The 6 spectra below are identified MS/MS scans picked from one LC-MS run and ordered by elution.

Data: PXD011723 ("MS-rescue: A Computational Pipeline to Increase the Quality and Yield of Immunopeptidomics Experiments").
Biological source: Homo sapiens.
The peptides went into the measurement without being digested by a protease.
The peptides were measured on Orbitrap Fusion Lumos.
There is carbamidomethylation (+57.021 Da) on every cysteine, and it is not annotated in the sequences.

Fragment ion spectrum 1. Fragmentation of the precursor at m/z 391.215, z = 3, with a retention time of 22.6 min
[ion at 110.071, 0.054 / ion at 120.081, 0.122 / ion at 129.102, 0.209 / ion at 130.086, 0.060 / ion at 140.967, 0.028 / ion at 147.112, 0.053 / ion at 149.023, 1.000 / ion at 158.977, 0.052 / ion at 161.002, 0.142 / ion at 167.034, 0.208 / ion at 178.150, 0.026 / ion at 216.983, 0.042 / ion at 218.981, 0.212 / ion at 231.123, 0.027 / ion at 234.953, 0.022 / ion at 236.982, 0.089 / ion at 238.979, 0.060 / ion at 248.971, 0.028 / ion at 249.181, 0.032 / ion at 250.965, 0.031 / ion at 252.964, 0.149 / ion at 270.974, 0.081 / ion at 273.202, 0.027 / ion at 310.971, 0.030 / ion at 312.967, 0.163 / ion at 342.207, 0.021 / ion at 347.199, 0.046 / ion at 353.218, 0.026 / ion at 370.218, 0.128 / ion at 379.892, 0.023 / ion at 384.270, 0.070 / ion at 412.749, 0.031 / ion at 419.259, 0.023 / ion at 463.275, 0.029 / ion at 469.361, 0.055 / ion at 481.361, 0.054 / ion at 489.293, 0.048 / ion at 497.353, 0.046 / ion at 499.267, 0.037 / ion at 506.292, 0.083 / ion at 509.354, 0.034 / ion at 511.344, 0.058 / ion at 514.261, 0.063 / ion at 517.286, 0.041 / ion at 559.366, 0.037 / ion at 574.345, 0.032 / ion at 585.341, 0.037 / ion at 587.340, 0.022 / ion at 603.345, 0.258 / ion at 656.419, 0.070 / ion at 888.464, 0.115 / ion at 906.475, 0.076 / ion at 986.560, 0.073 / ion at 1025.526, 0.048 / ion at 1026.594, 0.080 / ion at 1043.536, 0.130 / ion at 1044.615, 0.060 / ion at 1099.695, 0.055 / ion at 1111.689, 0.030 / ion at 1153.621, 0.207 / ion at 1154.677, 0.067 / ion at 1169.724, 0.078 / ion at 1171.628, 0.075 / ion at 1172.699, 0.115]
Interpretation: RVEEAFRHK - 90%
Fragment annotation: 147.112 y(1); 587.340 y(4); 514.261 b(4); 888.464 b(7); 1025.526 b(8); 129.102 y(1)-H2O; 130.086 y(1)-NH3; 499.267 y(8)-H2O(2+); 120.081 b(2)-NH3(2+); 1171.628 prec; 110.071 imm. H
Probably co-isolated: RVNFPQRKK (3+, m/z 391.57): 370.218 b(3); 517.286 b(4); 559.366 y(4); 656.419 y(5); 1026.594 b(8)

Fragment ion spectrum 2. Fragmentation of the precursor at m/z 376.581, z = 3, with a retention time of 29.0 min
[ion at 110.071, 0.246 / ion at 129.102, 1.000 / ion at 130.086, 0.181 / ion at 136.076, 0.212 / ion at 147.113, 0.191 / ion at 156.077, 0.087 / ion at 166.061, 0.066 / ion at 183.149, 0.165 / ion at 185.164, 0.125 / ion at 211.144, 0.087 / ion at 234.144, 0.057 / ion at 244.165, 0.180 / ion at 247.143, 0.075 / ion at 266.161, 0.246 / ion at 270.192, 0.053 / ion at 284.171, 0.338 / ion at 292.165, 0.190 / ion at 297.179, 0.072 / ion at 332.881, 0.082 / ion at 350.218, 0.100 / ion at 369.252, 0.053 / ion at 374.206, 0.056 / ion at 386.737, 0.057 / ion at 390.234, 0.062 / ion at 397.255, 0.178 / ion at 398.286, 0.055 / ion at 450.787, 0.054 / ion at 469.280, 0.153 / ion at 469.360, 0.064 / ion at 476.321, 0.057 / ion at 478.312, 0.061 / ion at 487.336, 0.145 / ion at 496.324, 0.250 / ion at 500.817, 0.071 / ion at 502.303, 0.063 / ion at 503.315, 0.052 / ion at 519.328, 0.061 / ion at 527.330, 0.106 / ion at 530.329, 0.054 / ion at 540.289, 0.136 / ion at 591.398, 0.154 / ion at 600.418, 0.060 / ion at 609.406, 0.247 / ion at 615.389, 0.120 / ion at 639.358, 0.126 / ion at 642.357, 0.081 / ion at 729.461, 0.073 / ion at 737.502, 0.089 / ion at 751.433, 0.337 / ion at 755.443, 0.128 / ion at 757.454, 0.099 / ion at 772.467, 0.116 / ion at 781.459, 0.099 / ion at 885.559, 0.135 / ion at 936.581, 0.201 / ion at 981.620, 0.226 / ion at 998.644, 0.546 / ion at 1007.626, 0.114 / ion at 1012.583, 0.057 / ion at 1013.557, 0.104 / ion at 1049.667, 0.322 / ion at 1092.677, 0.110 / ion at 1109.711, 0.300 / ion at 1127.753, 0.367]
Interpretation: KVYKLVIHK - 99%
Fragment annotation: 147.113 y(1); 284.171 y(2); 397.255 y(3); 496.324 y(4); 609.406 y(5); 737.502 y(6); 369.252 y(6)(2+); 450.787 y(7)(2+); 519.328 b(4); 981.620 b(8); 129.102 y(1)-H2O; 130.086 y(1)-NH3; 266.161 y(2)-H2O; 478.312 y(4)-H2O; 211.144 b(2)-NH3; 374.206 b(3)-NH3; 502.303 b(4)-NH3; 615.389 b(5)-NH3; 350.218 int. VIH; 110.071 imm. H; 136.076 imm. Y

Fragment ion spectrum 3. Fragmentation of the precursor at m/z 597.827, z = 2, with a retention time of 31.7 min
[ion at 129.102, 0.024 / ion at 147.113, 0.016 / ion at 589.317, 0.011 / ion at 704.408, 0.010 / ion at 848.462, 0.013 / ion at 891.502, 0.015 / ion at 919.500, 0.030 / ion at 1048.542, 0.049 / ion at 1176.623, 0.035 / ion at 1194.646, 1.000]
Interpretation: RVFTTVGSAEK - 90%
Fragment annotation: 147.113 y(1); 704.408 b(6); 848.462 b(8); 919.500 b(9); 1048.542 b(10); 129.102 y(1)-H2O; 891.502 a(9); 589.317 prec-NH3(2+); 1194.646 prec

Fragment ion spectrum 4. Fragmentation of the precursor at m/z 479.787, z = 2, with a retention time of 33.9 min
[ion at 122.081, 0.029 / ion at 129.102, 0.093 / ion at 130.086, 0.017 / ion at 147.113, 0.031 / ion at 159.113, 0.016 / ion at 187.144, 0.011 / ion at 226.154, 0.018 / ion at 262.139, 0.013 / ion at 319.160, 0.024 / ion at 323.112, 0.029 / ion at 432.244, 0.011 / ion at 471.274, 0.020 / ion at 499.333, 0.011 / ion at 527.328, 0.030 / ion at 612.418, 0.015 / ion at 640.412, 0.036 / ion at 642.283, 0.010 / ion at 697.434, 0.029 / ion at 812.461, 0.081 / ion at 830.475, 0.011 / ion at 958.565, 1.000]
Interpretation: RIASVLGDK - 99%
Fragment annotation: 147.113 y(1); 262.139 y(2); 319.160 y(3); 432.244 y(4); 527.328 b(5); 640.412 b(6); 697.434 b(7); 812.461 b(8); 129.102 y(1)-H2O; 130.086 y(1)-NH3; 499.333 a(5); 612.418 a(6); 471.274 prec-NH3(2+); 958.565 prec

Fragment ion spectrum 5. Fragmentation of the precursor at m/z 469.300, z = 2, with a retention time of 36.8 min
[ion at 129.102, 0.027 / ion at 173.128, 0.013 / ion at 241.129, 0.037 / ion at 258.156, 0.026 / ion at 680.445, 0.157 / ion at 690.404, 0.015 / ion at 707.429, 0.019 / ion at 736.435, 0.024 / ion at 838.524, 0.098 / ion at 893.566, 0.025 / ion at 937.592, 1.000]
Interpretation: TRPPVRLV - 90%
Fragment annotation: 680.445 y(6); 258.156 b(2); 707.429 b(6); 241.129 b(2)-NH3; 690.404 b(6)-NH3; 937.592 prec

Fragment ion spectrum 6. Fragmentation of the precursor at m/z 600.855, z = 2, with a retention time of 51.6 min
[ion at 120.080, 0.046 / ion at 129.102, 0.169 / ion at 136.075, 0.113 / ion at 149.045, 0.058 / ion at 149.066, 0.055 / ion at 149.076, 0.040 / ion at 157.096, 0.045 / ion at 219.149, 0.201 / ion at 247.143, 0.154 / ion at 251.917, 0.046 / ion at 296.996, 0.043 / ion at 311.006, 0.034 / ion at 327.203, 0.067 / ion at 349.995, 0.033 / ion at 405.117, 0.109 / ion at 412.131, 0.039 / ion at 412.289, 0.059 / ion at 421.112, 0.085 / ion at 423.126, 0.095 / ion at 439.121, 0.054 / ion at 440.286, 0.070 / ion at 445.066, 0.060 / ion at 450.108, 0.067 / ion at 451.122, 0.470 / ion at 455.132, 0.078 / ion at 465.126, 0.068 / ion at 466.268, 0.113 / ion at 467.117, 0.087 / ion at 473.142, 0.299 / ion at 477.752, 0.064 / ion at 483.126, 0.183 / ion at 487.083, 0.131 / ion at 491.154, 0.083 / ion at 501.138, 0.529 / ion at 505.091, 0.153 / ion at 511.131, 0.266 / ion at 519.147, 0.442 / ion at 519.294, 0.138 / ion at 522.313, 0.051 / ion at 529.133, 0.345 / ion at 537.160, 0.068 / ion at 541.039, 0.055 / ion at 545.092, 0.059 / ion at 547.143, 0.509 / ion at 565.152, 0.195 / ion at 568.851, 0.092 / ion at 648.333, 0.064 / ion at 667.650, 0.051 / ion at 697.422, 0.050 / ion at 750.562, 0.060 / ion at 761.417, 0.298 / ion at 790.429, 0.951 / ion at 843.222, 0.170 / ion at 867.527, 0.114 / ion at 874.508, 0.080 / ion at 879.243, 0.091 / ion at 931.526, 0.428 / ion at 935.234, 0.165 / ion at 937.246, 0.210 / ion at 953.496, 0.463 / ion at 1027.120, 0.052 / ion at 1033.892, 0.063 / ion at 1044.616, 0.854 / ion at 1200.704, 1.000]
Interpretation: GVIGLLEPM[Oxidation]KK - 99%
Fragment annotation: 519.294 y(4); 648.333 y(5); 761.417 y(6); 874.508 y(7); 931.526 y(8); 466.268 y(8)(2+); 1044.616 y(9); 157.096 b(2); 327.203 b(4); 440.286 b(5); 697.422 y(6)-CH4SO; 867.527 y(8)-CH4SO; 129.102 a(2); 412.289 a(5); 568.851 prec-CH4SO(2+); 1200.704 prec